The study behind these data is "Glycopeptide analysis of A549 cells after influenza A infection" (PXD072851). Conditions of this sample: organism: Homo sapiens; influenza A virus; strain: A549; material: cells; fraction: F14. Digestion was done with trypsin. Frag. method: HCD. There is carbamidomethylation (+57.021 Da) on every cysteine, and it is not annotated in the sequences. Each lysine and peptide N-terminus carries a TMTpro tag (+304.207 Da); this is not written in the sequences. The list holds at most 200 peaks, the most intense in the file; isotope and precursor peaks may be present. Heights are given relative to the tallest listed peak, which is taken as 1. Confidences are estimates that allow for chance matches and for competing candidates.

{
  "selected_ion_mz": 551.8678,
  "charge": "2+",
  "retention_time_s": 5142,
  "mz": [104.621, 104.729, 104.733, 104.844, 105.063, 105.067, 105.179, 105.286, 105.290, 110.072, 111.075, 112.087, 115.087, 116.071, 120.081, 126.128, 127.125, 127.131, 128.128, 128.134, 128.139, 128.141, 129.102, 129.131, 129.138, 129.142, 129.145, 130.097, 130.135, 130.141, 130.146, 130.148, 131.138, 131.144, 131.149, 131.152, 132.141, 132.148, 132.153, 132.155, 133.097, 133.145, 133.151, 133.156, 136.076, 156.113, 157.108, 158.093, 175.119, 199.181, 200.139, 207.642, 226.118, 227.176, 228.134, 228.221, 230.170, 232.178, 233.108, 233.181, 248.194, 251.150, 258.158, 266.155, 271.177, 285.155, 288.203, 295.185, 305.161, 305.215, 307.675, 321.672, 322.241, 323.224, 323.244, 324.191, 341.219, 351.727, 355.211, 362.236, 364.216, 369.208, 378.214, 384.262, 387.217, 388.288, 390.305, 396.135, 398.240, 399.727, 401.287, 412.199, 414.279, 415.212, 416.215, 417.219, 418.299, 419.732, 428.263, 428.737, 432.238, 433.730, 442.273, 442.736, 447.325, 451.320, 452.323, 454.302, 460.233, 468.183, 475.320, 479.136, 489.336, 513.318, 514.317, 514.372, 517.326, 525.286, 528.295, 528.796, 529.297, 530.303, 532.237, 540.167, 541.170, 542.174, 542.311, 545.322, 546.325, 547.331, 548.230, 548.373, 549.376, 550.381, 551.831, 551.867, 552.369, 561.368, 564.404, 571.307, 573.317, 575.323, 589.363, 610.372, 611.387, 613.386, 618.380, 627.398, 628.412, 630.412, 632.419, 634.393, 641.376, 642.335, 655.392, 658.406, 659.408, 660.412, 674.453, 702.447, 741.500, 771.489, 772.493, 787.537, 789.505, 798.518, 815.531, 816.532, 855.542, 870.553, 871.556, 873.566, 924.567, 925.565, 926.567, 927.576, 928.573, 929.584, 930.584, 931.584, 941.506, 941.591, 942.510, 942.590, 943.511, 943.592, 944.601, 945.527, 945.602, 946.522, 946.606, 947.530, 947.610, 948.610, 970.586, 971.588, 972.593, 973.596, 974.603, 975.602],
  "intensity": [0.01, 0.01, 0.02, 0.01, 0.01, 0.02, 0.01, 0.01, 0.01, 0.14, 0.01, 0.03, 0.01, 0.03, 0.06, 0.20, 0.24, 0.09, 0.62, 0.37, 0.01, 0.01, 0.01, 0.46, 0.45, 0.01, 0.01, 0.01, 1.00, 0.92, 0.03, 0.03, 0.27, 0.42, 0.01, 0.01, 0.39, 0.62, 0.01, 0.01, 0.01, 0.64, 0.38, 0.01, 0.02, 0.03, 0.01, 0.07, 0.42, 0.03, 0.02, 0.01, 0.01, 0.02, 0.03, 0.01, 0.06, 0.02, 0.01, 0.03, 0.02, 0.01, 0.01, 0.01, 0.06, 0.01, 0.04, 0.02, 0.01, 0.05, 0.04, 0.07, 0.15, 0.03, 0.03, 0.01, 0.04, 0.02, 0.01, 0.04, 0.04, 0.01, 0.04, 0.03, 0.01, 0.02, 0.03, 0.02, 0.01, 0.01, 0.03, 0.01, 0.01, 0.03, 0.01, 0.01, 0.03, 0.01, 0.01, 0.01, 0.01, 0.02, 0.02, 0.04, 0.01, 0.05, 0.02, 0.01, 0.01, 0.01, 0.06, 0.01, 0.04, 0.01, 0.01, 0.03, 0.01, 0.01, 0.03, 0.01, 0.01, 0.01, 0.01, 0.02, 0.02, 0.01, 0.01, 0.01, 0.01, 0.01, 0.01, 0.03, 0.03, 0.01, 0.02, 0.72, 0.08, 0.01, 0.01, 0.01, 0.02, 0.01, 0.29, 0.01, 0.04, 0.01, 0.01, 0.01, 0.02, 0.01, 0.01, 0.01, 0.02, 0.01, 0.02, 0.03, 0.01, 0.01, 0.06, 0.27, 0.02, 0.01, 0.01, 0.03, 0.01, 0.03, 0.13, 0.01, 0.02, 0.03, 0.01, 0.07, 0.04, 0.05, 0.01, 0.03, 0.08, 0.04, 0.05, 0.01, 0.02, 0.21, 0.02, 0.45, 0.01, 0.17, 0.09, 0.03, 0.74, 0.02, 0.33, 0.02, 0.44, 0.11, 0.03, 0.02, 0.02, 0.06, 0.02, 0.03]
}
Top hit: GLNLLIR
How sure: 99%
Calculated mass: 1101.7195 Da
Intensity explained: 64%
Protein: 5-oxoprolinase (OPLAH, O14841)
Observed mass: 1101.721 Da
Residues whose order the peaks leave open: none
Interpreted peaks:
y(1)	175.119
y(2)	288.203
y(3)	401.287
y(4)	514.372
y(5)	628.412
y(6)	741.500
b(1)	362.236
b(2)	475.320
b(3)	589.363
b(4)	702.447
b(5)	815.531
y(1)-H2O	157.108
y(1)-NH3	158.093
y(2)-NH3	271.177
y(3)-NH3	384.262
y(5)-NH3	611.387
a(2)	447.325
a(3)	561.368
a(4)	674.453
a(5)	787.537
precursor^2+	551.867
internal LNL	341.219
internal LNLL	454.302
Imm-R-NH3	112.087
cleaved tag	305.215
reporter	126.128
reporter	127.125
reporter	127.131
reporter	128.128
reporter	128.134
reporter	128.139
reporter	128.141
reporter	129.131
reporter	129.138
reporter	129.142
reporter	129.145
reporter	130.135
reporter	130.141
reporter	130.146
reporter	130.148
reporter	131.138
reporter	131.144
reporter	131.149
reporter	131.152
reporter	132.141
reporter	132.148
reporter	132.153
reporter	133.145
reporter	133.151
reporter	133.156
precursor^2+ isotope	552.369
b(5) isotope	816.532